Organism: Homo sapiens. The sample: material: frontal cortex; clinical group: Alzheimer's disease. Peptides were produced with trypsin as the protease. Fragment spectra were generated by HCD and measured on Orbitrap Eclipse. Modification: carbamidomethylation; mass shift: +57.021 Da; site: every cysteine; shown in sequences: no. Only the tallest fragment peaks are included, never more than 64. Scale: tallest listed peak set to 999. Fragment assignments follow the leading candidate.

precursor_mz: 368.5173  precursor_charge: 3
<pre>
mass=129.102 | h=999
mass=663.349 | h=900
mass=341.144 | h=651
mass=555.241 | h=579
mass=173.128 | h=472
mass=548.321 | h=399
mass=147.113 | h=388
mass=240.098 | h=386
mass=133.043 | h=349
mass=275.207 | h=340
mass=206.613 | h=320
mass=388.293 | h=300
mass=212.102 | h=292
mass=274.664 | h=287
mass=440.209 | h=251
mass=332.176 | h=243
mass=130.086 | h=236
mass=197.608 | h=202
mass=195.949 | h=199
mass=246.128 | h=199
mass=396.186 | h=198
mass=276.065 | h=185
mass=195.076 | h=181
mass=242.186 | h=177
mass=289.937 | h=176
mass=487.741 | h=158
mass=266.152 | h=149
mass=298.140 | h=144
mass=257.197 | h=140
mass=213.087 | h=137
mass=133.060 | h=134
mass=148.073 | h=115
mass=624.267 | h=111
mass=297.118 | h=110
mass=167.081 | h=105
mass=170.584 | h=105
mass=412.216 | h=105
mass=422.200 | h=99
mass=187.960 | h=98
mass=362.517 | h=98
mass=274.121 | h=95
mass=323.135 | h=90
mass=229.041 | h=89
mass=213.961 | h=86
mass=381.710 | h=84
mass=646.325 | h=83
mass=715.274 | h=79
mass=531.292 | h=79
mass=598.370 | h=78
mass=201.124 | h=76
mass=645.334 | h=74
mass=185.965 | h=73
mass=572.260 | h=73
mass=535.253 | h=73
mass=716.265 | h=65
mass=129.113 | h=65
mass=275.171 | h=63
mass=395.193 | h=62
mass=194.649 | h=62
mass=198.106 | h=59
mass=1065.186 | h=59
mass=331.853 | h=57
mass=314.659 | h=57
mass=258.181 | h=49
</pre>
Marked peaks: 129.102 y1-18, 663.349 y5, 548.321 y4, 147.113 y1, 133.043 imm. C(cam), 275.207 y2, 388.293 y3, 274.664 y4(2+), 332.176 y5(2+), 130.086 y1-17, 266.152 y4-17(2+), 257.197 y2-18, 213.087 a2, 362.517 precursor-18(3+), 381.710 y6(2+), 646.325 y5-17, 531.292 y4-17, 645.334 y5-18, 194.649 y3(2+), 258.181 y2-17
Sequence: [-17.0265]-QETVDCLKK - 95% / [-17.0265]-QTEVDCLKK - 5%
Molecular formula: C46H78N12O17S | Calculated mass: 1102.5329 Da | Mass error: -2.5 ppm | Backbone bonds with an ion: 6 of 8 | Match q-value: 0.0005 | Observed mass: 1102.530 Da | Order taken from the database: Q1-T3